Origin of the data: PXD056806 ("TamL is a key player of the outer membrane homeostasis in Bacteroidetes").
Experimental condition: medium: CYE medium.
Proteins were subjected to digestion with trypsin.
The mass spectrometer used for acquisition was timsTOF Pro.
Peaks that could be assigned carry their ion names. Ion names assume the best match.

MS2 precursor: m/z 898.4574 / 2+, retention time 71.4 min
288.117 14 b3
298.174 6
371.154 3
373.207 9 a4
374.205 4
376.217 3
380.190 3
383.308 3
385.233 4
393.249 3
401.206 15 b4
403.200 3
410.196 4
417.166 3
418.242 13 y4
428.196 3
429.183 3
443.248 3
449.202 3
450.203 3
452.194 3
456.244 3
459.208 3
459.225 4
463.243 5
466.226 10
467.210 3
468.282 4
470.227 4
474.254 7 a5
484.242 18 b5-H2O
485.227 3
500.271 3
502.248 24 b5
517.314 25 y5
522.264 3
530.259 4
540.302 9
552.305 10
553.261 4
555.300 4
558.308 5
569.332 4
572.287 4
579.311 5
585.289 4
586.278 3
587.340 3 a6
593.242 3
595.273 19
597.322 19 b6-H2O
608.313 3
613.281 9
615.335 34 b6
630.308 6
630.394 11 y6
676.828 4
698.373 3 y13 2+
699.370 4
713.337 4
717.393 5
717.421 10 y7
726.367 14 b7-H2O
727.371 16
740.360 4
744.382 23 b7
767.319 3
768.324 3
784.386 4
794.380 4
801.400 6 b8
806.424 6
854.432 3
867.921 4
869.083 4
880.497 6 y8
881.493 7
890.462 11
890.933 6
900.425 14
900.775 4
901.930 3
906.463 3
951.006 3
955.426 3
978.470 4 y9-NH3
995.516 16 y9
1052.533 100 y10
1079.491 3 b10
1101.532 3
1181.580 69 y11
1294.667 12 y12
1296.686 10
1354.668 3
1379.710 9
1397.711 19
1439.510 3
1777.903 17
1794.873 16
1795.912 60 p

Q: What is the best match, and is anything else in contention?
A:
1. GETITLEGDYSLVSVGR (99%)

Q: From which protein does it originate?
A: Dihydrolipoyl dehydrogenase (SAMN05444388_106129, A0A1M5Q0I2), residues 257 to 273; the same sequence is also encoded elsewhere (other genes: 1).

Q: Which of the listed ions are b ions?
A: b3, b4, b5, b6, b7, b8 and b10.

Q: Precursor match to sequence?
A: The calculated m/z equals 898.4573; accordingly, the error equals +0.2 ppm.

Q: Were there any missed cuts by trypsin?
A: No site was missed.